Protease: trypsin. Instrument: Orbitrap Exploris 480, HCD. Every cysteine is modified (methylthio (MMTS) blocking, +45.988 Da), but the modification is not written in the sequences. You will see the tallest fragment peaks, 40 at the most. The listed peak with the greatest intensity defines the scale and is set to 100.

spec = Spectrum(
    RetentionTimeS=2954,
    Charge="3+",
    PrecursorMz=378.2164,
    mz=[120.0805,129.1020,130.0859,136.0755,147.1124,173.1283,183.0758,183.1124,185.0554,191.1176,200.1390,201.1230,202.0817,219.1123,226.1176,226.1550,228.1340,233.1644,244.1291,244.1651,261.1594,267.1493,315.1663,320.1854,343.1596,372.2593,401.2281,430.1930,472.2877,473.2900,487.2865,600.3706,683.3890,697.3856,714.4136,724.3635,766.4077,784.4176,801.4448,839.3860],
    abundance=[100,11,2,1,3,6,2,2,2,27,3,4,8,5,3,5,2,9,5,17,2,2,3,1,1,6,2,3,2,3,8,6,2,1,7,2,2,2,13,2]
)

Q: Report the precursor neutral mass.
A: Evaluating 3 × (m/z − 1.00728) gives 1131.627 Da.

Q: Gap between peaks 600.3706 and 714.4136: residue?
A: The step is 114.0430; asparagine (N) has residue mass 114.0429 and matches it.

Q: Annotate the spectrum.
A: y1 = 147.1124, y2 = 244.1651, y3 = 372.2593, y4 = 487.2865, y5 = 600.3706, y6 = 714.4136, y7 = 801.4448, y7²⁺ = 401.2281, b2 = 219.1123, y1-H2O = 129.1020, y1-NH3 = 130.0859, y2-H2O = 226.1550, y6-NH3 = 697.3856, y7-NH3 = 784.4176, a2 = 191.1176, internal-LS-CO = 173.1283, internal-LS-H2O = 183.1124, internal-NI-CO = 200.1390, internal-LS = 201.1230, internal-SN = 202.0817, internal-NI = 228.1340, internal-FL-CO = 233.1644, internal-DK = 244.1291, internal-FL = 261.1594, internal-LSN = 315.1663, internal-NID = 343.1596, internal-SNID = 430.1930, immonium F = 120.0805

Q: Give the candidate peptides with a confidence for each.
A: AFLSNIDKPK
ID confidence: 99%
Runners-up: none found

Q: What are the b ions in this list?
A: b2.

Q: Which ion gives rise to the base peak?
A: m/z 120.0805: immonium F, the immonium ion of phenylalanine.